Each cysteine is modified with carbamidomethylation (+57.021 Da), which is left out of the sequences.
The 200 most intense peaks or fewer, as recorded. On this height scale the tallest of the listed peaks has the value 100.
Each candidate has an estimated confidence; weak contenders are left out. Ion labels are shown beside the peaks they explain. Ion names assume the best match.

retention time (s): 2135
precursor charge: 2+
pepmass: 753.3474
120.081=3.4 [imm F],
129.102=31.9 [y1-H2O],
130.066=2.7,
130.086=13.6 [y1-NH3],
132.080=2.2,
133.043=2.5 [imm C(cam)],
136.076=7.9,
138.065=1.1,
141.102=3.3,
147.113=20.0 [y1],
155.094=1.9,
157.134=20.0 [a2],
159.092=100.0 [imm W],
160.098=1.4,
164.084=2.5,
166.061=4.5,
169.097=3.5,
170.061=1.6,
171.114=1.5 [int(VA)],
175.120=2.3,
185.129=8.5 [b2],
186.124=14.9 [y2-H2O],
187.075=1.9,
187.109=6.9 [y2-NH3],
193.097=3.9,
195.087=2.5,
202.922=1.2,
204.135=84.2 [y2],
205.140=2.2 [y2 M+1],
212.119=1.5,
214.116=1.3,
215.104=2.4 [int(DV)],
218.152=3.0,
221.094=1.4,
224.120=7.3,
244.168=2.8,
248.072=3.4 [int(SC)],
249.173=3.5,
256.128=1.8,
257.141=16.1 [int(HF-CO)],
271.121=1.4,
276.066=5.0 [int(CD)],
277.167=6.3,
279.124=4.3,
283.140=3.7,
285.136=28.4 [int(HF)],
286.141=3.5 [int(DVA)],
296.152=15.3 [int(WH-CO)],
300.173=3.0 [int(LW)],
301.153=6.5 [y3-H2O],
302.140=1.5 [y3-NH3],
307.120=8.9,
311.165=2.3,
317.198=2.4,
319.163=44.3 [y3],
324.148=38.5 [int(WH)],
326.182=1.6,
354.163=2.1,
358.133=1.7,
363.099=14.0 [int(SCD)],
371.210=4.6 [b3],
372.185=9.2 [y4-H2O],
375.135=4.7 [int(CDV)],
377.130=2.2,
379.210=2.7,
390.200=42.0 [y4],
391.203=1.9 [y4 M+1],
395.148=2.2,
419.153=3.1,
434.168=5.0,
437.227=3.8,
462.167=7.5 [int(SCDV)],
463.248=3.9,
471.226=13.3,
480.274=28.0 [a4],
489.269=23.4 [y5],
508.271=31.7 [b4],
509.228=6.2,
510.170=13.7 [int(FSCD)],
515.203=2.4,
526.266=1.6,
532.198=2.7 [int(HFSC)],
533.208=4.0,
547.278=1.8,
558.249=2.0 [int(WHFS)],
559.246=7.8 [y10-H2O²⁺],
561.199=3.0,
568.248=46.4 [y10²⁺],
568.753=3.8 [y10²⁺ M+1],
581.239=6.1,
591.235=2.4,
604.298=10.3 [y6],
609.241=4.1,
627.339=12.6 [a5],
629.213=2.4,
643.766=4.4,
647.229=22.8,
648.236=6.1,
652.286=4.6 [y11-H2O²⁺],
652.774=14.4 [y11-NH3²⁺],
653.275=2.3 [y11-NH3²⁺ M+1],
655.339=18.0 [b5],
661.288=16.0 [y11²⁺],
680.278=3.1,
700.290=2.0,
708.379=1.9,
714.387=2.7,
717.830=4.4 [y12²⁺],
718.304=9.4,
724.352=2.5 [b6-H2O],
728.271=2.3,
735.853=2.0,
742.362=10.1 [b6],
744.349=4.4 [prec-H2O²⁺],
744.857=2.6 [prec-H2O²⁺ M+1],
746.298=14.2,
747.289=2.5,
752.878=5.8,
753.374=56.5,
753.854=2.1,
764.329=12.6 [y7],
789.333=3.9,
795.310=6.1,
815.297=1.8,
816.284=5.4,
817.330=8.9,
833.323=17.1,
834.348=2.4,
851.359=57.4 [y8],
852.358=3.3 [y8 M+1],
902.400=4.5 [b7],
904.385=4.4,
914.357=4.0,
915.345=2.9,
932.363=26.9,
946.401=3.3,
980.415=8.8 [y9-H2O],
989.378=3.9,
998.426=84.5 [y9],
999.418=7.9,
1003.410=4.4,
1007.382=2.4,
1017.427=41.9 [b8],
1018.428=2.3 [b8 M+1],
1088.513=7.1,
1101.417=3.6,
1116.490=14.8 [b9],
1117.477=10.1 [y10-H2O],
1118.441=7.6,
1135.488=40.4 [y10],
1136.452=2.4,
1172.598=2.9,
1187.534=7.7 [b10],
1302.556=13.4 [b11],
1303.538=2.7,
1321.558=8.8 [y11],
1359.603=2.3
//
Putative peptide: ALWHFSCDVADGK
Match confidence: very high, 99%
Elemental formula: C67H96N18O20S
Calculated mass: 1504.6769 Da
Precursor mass error: +2.2 ppm
Backbone bonds with an ion: 12 of 12
Source protein: Glycogen debranching enzyme (Agl, F8VPN4)
Position in protein: 253-265
Protein's organism: Mus musculus
Neutral mass: 1504.680 Da

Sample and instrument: The sample was obtained from Mus musculus. Enzymatic digestion was performed using trypsin. Spectra were acquired by HCD fragmentation; the instrument was Orbitrap Fusion Lumos.